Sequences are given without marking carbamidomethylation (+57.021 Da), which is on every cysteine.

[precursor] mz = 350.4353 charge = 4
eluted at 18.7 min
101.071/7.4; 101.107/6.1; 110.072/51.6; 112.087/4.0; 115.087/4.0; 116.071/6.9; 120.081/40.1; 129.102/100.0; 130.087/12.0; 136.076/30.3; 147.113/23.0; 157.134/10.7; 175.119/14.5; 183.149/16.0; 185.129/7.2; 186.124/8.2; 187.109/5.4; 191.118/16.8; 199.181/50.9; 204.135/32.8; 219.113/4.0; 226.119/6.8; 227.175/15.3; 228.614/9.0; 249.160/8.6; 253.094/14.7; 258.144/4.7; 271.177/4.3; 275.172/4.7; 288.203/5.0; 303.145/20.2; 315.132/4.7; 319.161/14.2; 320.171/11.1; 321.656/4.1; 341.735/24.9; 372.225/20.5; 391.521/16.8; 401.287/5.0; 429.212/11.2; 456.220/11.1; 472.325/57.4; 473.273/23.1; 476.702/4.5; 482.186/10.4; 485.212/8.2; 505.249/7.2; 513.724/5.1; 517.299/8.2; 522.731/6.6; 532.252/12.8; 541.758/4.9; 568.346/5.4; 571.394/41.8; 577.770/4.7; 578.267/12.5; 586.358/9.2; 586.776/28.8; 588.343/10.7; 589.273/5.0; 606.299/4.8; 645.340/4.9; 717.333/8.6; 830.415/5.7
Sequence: ILYRPDGQHDGK
Match confidence: secure
Modified residues: none | Formula: C61H95N19O19 | Matched intensity: 52% | Cleavages seen: 7 of 11 | Protein: Contactin-1 (Cntn1, P12960) | Protein positions: 944-955 | Protein's organism: Mus musculus | Precursor neutral mass: 1397.712 Da
Matched peaks: y1 147.113, y2 204.135, y3 319.161, y4 456.220, y4²⁺ 228.614, y9²⁺ 505.249, y10²⁺ 586.776, y10³⁺ 391.521, y11³⁺ 429.212, b2 227.175, y1-H2O 129.102, y1-NH3 130.087, y2-H2O 186.124, y2-NH3 187.109, y10-H2O²⁺ 577.770, y10-NH3²⁺ 578.267, b3-H2O 372.225, a2 199.181, int YRPD 532.252, imm. Q 101.071, imm. K 101.107, imm. H 110.072, imm. R-NH3 112.087, imm. Y 136.076

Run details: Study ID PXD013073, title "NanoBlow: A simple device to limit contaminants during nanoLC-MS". Sample: Mus musculus. Experimental condition: material: brain tryptic digest; dose: 100 ng peptide injected. The digesting enzyme was trypsin. MS instrument: Q Exactive | fragmentation: HCD.